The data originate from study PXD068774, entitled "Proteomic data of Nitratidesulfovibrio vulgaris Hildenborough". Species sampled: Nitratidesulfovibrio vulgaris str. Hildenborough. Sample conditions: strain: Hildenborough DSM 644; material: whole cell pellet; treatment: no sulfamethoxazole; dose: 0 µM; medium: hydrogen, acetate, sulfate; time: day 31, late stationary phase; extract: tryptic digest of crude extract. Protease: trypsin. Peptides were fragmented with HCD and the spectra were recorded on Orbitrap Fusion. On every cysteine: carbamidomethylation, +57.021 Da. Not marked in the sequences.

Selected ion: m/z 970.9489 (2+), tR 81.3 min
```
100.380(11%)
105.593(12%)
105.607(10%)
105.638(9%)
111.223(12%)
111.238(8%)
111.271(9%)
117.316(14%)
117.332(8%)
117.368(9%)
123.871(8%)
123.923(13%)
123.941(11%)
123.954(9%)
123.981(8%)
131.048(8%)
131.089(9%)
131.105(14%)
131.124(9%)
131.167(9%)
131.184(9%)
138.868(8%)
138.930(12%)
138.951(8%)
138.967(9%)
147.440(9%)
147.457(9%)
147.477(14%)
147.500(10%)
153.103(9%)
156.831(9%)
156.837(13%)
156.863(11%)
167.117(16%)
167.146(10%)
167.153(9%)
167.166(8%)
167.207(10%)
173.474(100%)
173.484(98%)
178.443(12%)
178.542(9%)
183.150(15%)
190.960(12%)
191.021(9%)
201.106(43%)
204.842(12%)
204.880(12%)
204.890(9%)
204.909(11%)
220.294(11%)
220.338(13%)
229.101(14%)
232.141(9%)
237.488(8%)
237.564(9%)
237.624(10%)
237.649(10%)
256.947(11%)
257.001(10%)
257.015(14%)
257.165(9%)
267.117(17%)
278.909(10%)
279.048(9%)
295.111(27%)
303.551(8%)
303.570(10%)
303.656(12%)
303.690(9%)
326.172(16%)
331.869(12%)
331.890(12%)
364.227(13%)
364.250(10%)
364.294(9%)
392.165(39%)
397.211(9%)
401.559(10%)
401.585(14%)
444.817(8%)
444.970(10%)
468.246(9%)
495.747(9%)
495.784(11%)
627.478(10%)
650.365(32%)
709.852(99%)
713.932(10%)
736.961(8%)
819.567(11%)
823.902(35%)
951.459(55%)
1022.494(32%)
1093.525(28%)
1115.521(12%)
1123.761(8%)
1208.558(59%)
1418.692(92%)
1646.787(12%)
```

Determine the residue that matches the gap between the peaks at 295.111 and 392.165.
The gap amounts to 97.054; the matching residue is proline (P) at residue mass 97.053.

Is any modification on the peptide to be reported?
No, none to report.

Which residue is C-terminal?
Arginine, i.e. R.

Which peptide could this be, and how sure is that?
{"MYPMPIDAAGEDATFVGR": "99%"}

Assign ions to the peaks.
y2 at 232.141, y6 at 650.365, y9 at 951.459, y10 at 1022.494, y11 at 1093.525, y12 at 1208.558, y14 at 1418.692, y14 2+ at 709.852, y16 at 1646.787, y16 2+ at 823.902, b2 at 295.111, b3 at 392.165, a2 at 267.117, int(PID) at 326.172, int(PIDA) at 397.211, int(PIDAA) at 468.246

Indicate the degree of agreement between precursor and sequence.
Error +1.2 ppm vs. calculated m/z 970.9477.

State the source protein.
Aspartate-semialdehyde dehydrogenase (asd, Q726Q8), residues 281 to 298.

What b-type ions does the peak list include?
b2 and b3.

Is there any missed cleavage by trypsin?
No missed sites.